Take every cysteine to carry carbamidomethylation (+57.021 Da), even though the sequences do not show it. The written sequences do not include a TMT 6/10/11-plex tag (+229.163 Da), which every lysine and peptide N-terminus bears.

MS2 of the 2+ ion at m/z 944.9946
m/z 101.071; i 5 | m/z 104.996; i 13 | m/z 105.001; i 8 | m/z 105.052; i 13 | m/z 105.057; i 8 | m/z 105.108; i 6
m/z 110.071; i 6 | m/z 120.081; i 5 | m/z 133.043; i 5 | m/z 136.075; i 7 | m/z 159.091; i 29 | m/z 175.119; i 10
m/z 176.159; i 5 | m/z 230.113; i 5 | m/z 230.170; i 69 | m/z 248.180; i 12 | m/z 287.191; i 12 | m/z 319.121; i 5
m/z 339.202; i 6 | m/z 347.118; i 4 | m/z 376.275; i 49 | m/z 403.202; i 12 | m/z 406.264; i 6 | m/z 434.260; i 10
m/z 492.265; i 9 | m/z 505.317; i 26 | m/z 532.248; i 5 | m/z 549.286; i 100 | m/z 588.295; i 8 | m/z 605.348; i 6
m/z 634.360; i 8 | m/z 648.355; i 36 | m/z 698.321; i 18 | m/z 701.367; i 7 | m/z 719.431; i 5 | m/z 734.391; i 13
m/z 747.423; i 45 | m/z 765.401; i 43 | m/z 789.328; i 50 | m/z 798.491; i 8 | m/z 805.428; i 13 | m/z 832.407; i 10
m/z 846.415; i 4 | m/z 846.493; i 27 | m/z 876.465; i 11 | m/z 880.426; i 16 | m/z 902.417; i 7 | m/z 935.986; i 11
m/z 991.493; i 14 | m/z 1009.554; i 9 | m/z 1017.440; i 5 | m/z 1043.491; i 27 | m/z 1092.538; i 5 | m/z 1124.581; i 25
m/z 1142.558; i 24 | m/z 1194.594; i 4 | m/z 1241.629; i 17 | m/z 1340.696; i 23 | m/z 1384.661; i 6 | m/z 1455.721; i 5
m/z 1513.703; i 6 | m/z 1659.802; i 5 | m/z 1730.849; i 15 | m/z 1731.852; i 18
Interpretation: GFDVVVYDMEEK
Match probability: 99%
Modified residues: only the fixed ones
Chemical formula: C80[13C]8H135N15[15N]2O26S
Share of listed intensity explained: 61%
Backbone bonds with an ion: 11 of 11
Residues whose order the peaks leave open: none
Explained peaks: 376.275 (y1+), 505.317 (y2+), 634.360 (y3+), 765.401 (y4+), 880.426 (y5+), 1043.491 (y6+), 1142.558 (y7+), 1241.629 (y8+), 1340.696 (y9+), 1455.721 (y10+), 287.191 (b1+), 434.260 (b2+), 549.286 (b3+), 648.355 (b4+), 747.423 (b5+), 846.493 (b6+), 1009.554 (b7+), 1124.581 (b8+), 1384.661 (b10+), 1513.703 (b11+), 406.264 (a2+), 719.431 (a5+), 935.986 (precursor-H2O++), 120.081 (immonium F), 136.075 (immonium Y), 230.170 (whole tag)
Likely co-fragmented peptide: FDIEAADTTQCWM(+15.99)DIPCEGGNR/3 at m/z 944.42, with 175.119 (y1+), 403.202 (y4+), 492.265 (b2+), 532.248 (y5+), 605.348 (b3+), 734.391 (b4+), 789.328 (y7+), 805.428 (b5+), 876.465 (b6+), 902.417 (y8+), 991.493 (b7+), 1017.440 (y9+), 1092.538 (b8+)

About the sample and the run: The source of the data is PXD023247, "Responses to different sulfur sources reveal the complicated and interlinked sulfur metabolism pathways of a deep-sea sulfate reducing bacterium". The material is from Oceanidesulfovibrio marinus. The sample: run type: fraction series; strain: CS1; material: cells. Enzymatic digestion was performed using trypsin. The peptide ions were fragmented by HCD; the mass spectrometer was Q Exactive Plus.